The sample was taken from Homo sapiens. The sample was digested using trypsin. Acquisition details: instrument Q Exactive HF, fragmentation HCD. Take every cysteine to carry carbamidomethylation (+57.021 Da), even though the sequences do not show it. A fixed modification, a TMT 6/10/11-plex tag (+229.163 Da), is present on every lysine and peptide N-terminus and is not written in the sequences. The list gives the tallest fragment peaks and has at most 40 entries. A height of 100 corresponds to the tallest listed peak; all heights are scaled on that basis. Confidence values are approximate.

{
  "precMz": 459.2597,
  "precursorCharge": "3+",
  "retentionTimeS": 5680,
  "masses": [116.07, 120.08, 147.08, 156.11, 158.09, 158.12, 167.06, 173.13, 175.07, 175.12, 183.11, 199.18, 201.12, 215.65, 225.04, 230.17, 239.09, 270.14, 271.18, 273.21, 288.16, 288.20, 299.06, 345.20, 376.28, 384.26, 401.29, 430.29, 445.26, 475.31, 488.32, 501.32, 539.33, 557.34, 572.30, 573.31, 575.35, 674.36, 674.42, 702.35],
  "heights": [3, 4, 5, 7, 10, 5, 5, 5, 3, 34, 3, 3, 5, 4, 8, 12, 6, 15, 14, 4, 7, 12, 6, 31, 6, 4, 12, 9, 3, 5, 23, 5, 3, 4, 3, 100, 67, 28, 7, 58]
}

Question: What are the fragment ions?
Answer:
  175.12 y1
  288.20 y2
  401.29 y3
  488.32 y4
  575.35 y5
  674.42 y6
  345.20 b1
  573.31 b3
  702.35 b4
  158.09 y1-NH3
  271.18 y2-NH3
  384.26 y3-NH3
  557.34 y5-H2O
  430.29 a2
  674.36 a4
  147.08 internal SS-CO
  173.13 internal SL-CO
  175.07 internal SS
  183.11 internal SL-H2O
  201.12 internal SL
  270.14 internal SSL-H2O
  288.16 internal SSL
  230.17 whole tag

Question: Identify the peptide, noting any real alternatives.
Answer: DIDEVSSLLR (0.99)

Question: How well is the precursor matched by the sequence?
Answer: Expected m/z 459.2592; deviation +1.1 ppm.

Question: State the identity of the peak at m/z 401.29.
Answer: m/z 401.29 = y3; the last 3 residues (LLR), charge 1+.

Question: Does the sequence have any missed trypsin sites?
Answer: Missed sites: 0.